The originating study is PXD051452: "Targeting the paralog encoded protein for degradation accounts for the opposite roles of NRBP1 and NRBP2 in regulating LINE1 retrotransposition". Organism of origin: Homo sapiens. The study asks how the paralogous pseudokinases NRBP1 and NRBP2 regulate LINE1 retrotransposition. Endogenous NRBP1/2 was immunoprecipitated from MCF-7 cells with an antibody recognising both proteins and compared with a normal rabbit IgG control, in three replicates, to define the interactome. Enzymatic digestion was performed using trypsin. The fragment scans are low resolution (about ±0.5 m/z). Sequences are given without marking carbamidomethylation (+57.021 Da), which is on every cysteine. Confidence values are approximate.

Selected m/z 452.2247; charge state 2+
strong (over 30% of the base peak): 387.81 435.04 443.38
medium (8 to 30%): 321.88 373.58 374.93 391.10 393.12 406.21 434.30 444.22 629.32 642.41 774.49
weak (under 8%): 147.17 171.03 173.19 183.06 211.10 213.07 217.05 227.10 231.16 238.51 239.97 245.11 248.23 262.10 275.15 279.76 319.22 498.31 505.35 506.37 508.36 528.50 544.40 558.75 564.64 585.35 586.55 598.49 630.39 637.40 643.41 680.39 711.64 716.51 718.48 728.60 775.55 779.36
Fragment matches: {"319.22": "y3", "406.21": "y4", "505.35": "y5", "642.41": "y6", "498.31": "b4", "585.35": "b5", "245.11": "b2-NH3", "321.88": "y6²⁺ or b6²⁺", "443.38": "p-H2O²⁺", "643.41": "y6+i"}
Proposed sequence: FNHVSGSR (0.98)
Chemical formula: C38H58N14O12
Matched intensity: 39%
Bond coverage: 4 of 7
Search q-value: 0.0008
Order not fixed by the main ion series: F1-N2, G6-R8